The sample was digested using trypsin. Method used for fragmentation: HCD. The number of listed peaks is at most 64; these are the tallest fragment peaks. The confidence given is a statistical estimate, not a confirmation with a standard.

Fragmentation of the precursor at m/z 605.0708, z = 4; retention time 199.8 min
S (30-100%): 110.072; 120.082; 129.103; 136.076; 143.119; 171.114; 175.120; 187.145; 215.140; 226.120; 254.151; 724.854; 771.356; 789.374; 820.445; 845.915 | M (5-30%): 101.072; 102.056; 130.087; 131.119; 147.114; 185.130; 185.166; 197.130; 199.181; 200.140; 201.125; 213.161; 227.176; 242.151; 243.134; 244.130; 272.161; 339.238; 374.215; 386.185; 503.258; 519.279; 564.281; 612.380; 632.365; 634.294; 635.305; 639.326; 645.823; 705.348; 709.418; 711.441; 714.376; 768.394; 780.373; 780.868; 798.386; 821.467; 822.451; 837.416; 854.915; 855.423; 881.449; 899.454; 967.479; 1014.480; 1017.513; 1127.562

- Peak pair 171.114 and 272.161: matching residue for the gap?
  gap=101.047; residue=threonine (T); residue mass=101.048

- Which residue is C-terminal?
  Arginine, written R.

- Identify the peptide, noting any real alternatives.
  GLTIVGSVLEGTYLDKHMEAQR, 0.99

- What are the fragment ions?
  143.119 a2; 187.145 int(LT-CO); 136.076 imm(Y); 215.140 int(LT); 724.854 y12 2+; 110.072 imm(H); 789.374 y13 2+; 771.356 y6; 845.915 y14 2+; 171.114 b2; 175.120 y1; 254.151 b3-H2O; 899.454 y7; 272.161 b3; 634.294 y5; 780.868 y13-NH3 2+; 967.479 y17 2+; 780.373 y13-H2O 2+; 185.166 int(IV-CO); 244.130 int(DK); 102.056 imm(E); 1014.480 y8; 243.134 int(LE); 564.281 y9 2+; 101.072 imm(Q); 503.258 y4; 197.130 int(LT-H2O); 645.823 y10 2+; 374.215 y3; 386.185 y6 2+; 709.418 b8-H2O; 881.449 y7-H2O; 1127.562 y9; 213.161 int(IV)